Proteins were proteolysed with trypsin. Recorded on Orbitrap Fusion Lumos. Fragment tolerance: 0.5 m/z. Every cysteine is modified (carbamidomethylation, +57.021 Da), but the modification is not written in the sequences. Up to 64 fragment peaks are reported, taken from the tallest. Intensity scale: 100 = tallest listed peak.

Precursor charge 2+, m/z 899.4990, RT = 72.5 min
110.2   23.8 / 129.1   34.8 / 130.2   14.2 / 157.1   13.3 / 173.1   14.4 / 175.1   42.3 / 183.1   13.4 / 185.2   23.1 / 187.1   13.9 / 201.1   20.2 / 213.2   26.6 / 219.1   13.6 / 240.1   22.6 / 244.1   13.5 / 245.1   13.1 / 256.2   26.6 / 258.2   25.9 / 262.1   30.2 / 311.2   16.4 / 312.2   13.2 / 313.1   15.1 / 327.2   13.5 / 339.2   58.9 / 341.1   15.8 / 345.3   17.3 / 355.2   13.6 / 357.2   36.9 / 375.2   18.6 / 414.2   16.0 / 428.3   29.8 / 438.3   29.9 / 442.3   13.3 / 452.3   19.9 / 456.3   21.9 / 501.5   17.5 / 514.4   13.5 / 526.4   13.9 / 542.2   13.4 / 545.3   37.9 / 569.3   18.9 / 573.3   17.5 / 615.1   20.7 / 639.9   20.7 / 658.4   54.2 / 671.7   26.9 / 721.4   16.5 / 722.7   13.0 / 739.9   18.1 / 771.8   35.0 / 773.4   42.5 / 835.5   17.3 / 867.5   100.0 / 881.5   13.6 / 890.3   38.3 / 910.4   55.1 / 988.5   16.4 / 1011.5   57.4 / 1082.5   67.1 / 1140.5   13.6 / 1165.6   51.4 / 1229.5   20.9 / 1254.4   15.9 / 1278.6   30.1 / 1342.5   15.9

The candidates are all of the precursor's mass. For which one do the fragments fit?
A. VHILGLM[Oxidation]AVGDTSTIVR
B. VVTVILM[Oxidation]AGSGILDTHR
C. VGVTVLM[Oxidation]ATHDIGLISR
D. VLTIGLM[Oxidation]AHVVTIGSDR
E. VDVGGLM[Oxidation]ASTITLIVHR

C fits best. Matched b and y ion counts: 4 for A, 2 for B, 22 for C, 3 for D and 3 for E.

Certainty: almost certain, 99%
Assigned peaks: immonium H 110.2, a2 129.1, b2 157.1, y1 175.1, y2-18 244.1, b3 256.2, y2 262.1, b4-18 339.2, b4 357.2, y3 375.2, a5 428.3, b5-18 438.3, b5 456.3, y5 545.3, b6 569.3, y6 658.4, y13^2 721.4, y14^2 771.8, y7 773.4, prec-18^2 890.3, y8 910.4, y9 1011.5, y10 1082.5, b11 1140.5, y11 1229.5